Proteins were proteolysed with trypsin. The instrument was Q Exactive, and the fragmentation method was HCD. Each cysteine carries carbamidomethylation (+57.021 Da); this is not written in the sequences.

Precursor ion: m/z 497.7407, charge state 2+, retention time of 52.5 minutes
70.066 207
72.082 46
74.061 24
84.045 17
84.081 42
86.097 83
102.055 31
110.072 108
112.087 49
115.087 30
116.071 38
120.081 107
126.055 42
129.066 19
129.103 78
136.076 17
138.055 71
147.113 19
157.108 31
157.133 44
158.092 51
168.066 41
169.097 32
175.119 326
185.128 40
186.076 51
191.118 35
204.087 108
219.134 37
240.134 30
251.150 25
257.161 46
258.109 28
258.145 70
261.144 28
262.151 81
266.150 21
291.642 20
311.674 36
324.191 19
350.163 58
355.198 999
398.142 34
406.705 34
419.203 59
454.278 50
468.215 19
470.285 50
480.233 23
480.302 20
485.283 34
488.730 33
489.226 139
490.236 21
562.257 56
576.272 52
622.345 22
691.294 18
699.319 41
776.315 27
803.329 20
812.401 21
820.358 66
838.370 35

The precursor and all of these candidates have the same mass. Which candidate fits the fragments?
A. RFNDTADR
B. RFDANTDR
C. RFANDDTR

Final answer: B, RFDANTDR.

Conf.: almost certain
Peak identities: y1 = 175.119, precursor-NH3 2+ = 489.226, immonium F = 120.081, b7 = 820.358, b3 = 419.203, y5 = 576.272, y1-NH3 = 158.092, immonium R-NH3 = 112.087, y7 = 838.370, precursor-H2O 2+ = 488.730, y1-H2O = 157.108, immonium T = 74.061, b4 = 490.236, b7-NH3 = 803.329, y6 = 691.294